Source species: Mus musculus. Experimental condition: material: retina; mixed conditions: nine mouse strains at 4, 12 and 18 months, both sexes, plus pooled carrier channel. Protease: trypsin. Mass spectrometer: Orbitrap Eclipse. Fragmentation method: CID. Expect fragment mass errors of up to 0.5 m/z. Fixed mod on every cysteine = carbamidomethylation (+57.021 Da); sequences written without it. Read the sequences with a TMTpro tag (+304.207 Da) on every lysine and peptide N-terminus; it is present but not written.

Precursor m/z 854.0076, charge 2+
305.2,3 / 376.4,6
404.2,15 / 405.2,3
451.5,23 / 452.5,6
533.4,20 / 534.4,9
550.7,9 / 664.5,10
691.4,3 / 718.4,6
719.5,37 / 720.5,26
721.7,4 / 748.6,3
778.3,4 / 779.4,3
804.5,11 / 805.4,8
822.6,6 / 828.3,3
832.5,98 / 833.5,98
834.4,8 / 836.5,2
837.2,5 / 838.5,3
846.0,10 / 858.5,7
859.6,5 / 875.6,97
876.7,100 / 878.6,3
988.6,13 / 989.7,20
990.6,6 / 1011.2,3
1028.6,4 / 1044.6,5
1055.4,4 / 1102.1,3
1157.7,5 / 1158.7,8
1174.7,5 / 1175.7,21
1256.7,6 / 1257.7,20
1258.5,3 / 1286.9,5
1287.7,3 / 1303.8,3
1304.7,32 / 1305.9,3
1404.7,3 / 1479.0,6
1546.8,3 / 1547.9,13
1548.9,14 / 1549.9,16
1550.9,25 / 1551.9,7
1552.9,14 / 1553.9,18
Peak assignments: 451.5: y1+ +K, 550.7: y2+ +V, 664.5: y3+ +N, 875.6: y5+ +PN, 988.6: y6+ +I, 1174.7: y7+ +W, 1303.8: y8+ +E, 404.2: b1+ +V, 533.4: b2+ +E, 719.5: b3+ +W, 832.5: b4+ +I, 1256.7: b8+, 858.5: y5-NH3+, 1286.9: y8-NH3+, 376.4: a1+, 691.4: a3+, 804.5: a4+, 846.0: precursor-NH3++, 405.2: b1+ M+1, 452.5: y1+ M+1, 534.4: b2+ M+1, 1287.7: y8-NH3+ M+1
Assignment: VEWIPNNVK
Confidence: 99%
Modified residues: only the fixed ones | Formula: C67[13C]14H129N15[15N]4O20 | Monoisotopic mass: 1706.0012 Da | Precursor mass error: -0.3 ppm | Share of listed intensity explained: 42% | Bond coverage: 7 of 8 | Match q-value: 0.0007 | Observed mass: 1706.001 Da | Specificity: one end was not made by the enzyme